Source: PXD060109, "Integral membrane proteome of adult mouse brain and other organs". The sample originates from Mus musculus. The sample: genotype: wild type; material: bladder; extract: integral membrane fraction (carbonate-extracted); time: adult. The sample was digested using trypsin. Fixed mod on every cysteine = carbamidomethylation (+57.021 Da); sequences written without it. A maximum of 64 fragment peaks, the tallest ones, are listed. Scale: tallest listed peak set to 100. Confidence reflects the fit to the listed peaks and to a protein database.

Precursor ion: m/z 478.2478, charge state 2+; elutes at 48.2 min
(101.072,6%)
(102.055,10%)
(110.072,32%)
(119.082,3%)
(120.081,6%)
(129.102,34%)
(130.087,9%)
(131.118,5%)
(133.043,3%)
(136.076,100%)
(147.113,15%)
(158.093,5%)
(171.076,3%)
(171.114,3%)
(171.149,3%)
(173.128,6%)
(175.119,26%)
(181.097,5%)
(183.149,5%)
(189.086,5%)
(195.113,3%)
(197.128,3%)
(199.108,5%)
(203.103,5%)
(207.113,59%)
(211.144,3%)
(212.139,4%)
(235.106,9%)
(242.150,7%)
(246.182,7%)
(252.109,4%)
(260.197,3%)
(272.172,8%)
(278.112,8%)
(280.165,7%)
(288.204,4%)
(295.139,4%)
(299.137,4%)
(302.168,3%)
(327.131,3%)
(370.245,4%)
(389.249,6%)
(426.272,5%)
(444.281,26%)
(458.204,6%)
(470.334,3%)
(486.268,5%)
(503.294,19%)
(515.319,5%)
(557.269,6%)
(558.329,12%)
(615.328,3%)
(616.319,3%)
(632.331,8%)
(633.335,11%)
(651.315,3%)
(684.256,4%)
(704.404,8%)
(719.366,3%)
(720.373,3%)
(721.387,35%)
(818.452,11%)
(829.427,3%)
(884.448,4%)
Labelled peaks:
147.113: y1
246.182: y2
444.281: y4
558.329: y5
721.387: y6
884.448: y7
235.106: b2
129.102: y1-H2O
130.087: y1-NH3
426.272: y4-H2O
207.113: a2
171.114: internal PT-CO
181.097: internal PT-H2O
199.108: internal PT
278.112: internal YN
299.137: internal YY-CO
327.131: internal YY
136.076: imm. Y
Best hit: AYYNPTVK
P(correct): 99%
Calculated monoisotopic mass: 954.4811 Da | Precursor mass error: -0.0 ppm | Share of listed intensity explained: 54% | Bonds covered: 6 of 7 | From protein: Disintegrin and metalloproteinase domain-containing protein 17 (Adam17, Q9Z0F8) | Measured neutral mass: 954.481 Da
Apparently also in the isolation window: KIQINNSENTLR, charge 3, m/z 477.26; its peaks: y1 175.119, y2 288.204, b3 370.245, y3 389.249, y4 503.294, y5 632.331, y6 719.366